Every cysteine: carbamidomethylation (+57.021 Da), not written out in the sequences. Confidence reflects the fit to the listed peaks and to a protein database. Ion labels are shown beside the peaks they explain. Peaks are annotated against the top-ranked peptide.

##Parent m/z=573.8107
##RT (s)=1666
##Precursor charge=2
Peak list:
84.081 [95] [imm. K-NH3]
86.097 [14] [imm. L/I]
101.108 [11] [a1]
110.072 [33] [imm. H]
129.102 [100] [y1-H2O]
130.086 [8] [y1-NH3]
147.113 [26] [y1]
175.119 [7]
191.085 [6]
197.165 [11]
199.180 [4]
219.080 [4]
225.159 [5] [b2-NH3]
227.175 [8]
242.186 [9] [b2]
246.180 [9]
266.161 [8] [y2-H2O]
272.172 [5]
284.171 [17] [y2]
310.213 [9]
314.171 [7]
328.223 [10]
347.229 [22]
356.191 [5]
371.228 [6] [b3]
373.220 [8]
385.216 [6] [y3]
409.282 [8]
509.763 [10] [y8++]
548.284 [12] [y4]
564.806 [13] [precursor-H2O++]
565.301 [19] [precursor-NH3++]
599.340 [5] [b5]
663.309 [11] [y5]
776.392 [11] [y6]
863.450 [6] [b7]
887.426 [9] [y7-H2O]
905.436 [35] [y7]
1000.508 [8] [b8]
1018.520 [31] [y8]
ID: KLEIDYTHK (high, 99%)
Modifications: none | Elemental formula: C52H83N13O16 | Cleavages seen: 8 of 8 | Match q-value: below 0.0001 | Protein: Elongation factor G (fusA, A0A3G8M7C7)

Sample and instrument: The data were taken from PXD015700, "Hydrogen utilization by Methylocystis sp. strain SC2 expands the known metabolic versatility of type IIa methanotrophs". Species sampled: Methylocystis hydrogenophila. Sample conditions: strain: SC2; material: cells. The peptides result from digestion with trypsin. Instrument: Q Exactive.